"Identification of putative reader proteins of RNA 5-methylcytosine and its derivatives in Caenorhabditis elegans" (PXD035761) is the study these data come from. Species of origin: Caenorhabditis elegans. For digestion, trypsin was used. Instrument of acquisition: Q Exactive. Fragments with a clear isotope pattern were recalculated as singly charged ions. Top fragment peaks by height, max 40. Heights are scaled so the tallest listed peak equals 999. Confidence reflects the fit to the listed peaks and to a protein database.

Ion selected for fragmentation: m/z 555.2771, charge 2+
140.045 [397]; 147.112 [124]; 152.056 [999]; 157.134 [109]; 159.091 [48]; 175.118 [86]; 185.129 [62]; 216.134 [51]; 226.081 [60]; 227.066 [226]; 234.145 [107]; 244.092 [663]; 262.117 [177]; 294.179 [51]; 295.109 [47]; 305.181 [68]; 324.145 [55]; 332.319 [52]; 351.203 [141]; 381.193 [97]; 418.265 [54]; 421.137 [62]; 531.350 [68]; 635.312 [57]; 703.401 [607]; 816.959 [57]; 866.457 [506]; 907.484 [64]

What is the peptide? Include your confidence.
DQYGDLLASK, 0.99

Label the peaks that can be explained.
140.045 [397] ?; 147.112 [124] y1+; 152.056 [999] ?; 157.134 [109] int. LA-CO; 159.091 [48] ?; 175.118 [86] ?; 185.129 [62] int. LA; 216.134 [51] y2-H2O+; 226.081 [60] b2-H2O+; 227.066 [226] b2-NH3+; 234.145 [107] y2+; 244.092 [663] b2+; 262.117 [177] ?; 294.179 [51] ?; 295.109 [47] ?; 305.181 [68] y3+; 324.145 [55] ?; 332.319 [52] ?; 351.203 [141] ?; 381.193 [97] ?; 418.265 [54] y4+; 421.137 [62] ?; 531.350 [68] y5+; 635.312 [57] ?; 703.401 [607] y7+; 816.959 [57] ?; 866.457 [506] y8+; 907.484 [64] ?

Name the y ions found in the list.
y1, y2, y3, y4, y5, y7 and y8.